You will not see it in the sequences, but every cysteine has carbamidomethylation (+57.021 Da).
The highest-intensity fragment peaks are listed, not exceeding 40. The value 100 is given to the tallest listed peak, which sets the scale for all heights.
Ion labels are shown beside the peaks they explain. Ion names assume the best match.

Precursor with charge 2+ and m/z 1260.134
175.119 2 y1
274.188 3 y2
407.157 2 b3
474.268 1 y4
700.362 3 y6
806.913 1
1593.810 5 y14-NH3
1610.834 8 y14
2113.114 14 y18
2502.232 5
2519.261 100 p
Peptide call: YQDIFLEPMLNGLREPEAEVR (prob. 0.90)
PTMs: none
Chemical formula: C112H175N29O35S
Calculated monoisotopic mass: 2518.2526 Da
Share of listed intensity explained: 96%
Measured neutral mass: 2518.253 Da
Order not shown by the fragments: Y1-D3, I4-E7, P8-E15, P16-E17, A18-E19

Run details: The study covers Spodoptera frugiperda and Trichoplusia ni. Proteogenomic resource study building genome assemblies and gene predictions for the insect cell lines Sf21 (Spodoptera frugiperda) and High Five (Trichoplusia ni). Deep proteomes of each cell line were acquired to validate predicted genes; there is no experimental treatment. The sample: strain: High Five; material: cells; extract: tryptic peptides, high pH reversed-phase prefractionated; method: MaxQuant Andromeda peak list, HCD FTMS. The proteins underwent trypsin digestion. Where isotope peaks gave a fragment's charge, it was converted to its singly charged m/z.